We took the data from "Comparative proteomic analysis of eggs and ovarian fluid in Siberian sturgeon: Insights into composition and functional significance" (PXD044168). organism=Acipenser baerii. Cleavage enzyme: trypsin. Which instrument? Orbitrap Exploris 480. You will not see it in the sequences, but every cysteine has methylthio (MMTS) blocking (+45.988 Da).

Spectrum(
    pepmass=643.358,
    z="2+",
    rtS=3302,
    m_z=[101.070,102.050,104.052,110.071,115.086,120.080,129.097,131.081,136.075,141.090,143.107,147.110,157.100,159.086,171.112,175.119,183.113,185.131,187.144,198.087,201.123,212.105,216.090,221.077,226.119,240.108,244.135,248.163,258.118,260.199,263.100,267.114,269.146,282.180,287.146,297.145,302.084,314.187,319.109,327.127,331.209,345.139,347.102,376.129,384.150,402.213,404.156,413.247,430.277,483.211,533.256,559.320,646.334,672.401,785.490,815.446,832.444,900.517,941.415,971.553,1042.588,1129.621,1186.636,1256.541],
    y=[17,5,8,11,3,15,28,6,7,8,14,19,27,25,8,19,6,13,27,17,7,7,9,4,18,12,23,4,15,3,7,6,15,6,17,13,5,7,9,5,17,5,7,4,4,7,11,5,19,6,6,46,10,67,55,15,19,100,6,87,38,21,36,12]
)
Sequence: VGSAADLLEVGVR
Confidence in the match: 99%
Alternative assignments: none in contention
Elemental formula: C55H96N16O19; Calculated mass: 1284.7038 Da; Explained intensity: 53%; Backbone bonds with an ion: 11 of 12; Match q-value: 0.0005; Specificity: one end was not made by the enzyme; Stretches of unproven order: G11-V12
Fragment annotation: 157.100 = b2+, 175.119 = y1+, 226.119 = b3-H2O+, 314.187 = y3-NH3+, 331.209 = y3+, 345.139 = SAAD internal, 413.247 = y4-NH3+, 430.277 = y4+, 559.320 = y5+, 672.401 = y6+, 785.490 = y7+, 900.517 = y8+, 971.553 = y9+, 1042.588 = y10+, 1129.621 = y11+, 1186.636 = y12+